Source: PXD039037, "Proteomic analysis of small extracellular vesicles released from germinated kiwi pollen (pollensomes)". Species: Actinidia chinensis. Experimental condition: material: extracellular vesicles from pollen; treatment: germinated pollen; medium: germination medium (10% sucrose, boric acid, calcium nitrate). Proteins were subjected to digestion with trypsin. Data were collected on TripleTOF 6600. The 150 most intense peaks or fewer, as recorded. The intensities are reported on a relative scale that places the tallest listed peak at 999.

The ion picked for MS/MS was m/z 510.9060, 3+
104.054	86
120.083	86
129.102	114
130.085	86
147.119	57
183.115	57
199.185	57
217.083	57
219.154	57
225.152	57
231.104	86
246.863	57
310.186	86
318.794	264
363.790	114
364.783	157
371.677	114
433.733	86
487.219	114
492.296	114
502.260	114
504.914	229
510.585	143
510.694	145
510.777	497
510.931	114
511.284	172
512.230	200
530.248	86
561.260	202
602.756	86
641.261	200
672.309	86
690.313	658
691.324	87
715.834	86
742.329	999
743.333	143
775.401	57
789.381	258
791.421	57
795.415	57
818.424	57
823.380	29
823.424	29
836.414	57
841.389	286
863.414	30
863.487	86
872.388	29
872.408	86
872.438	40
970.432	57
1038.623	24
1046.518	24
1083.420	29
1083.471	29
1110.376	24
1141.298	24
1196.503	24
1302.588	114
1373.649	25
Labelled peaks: 742.329 [y6], 690.313 [b6], 841.389 [y7], 789.381 [b7], 561.260 [b5], 743.333 [y6 13C], 129.102 [y1-H2O], 104.054 [M immonium], 130.085 [y1-NH3], 602.756 [b11-NH3^2], 672.309 [b6-H2O], 872.408 [b8-H2O], 217.083 [ES internal], 970.432 [y8], 823.380 [y7-H2O], 1083.471 [y9-H2O]
Leading candidate: KDSVMEVTESDYK
Estimated probability: 0.90
Elemental formula: C64H103N15O26S
Calculated monoisotopic mass: 1529.6919 Da
Precursor mass error: +2.8 ppm
Protein match: Early nodulin-like protein (CEY00_Acc05614, A0A2R6RJH9)
Protein positions: 65-77
Residues the ladder does not order: K1-M5, T8-K13